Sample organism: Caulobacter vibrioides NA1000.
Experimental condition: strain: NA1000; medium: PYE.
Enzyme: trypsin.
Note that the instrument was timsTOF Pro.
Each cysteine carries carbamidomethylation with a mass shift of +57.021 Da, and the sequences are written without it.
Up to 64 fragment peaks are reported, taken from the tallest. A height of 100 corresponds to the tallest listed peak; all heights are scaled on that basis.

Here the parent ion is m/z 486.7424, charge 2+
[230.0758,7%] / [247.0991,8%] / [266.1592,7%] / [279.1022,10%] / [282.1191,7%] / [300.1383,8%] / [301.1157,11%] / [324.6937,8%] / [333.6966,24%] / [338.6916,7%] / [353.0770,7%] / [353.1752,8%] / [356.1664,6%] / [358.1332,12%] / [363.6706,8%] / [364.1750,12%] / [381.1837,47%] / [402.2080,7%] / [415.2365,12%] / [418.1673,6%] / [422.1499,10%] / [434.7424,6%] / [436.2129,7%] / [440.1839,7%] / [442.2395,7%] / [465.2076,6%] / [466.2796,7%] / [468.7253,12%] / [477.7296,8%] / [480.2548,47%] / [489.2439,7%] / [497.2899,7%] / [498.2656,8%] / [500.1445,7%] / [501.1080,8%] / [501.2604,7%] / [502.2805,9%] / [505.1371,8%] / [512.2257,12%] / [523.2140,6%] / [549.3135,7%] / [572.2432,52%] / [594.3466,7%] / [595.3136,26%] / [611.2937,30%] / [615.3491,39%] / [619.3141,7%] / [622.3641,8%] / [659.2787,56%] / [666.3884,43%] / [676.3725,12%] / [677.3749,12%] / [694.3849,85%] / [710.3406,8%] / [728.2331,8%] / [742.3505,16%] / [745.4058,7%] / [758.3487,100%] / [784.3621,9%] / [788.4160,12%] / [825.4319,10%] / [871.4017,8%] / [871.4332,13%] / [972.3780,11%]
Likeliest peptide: TLVSHGVME
Est. probability: 99%
PTMs: none
Molecular formula: C41H69N11O14S
Calculated mass: 971.4746 Da
Matched intensity: 47%
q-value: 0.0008
Taxon: Caulobacter vibrioides
Cleavage: one end was not made by the enzyme
Peak identities:
y2	279.10
y5	572.24
y6	659.28
y7	758.35
y8	871.43
y8^2	436.21
b6	595.31
b7	694.38
b8	825.43
b7-H2O	676.37
b7-H2O^2	338.69
a7	666.39
int SHG	282.12
int VSHG	381.18